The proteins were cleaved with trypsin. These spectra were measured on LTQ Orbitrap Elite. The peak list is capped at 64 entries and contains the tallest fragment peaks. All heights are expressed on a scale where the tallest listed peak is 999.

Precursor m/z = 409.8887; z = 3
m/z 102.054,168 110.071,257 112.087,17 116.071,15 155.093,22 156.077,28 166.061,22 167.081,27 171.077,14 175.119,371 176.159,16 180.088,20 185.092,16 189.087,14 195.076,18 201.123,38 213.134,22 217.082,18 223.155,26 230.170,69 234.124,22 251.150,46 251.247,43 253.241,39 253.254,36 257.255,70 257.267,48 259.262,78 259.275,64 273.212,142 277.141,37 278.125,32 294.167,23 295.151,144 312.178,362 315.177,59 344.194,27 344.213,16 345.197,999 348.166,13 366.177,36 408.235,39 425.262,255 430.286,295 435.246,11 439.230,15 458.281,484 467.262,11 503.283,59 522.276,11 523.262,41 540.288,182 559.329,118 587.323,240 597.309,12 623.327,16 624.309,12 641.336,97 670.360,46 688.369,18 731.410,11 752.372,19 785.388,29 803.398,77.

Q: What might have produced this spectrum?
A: [TMT6plex]-DLETDLHR, 0.99

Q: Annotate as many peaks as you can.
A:
102.05: immonium E
110.07: immonium H
112.09: immonium R-NH3
175.12: y1+
189.09: TD-CO internal
213.13: y3++
217.08: TD internal
223.16: LH-CO internal
230.17: intact tag
251.15: LH internal
294.17: y2-H2O+
295.15: y2-NH3+
312.18: y2+
345.20: b1+
366.18: DLH internal
408.24: y3-NH3+
425.26: y3+
430.29: a2+
458.28: b2+
522.28: y4-H2O+
523.26: y4-NH3+
540.29: y4+
559.33: a3+
587.32: b3+
623.33: y5-H2O+
624.31: y5-NH3+
641.34: y5+
670.36: b4-H2O+
688.37: b4+
752.37: y6-H2O+
785.39: b5-H2O+
803.40: b5+

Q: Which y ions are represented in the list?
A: y1, y2, y3, y4 and y5.

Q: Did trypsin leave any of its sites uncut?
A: Missed sites: 0.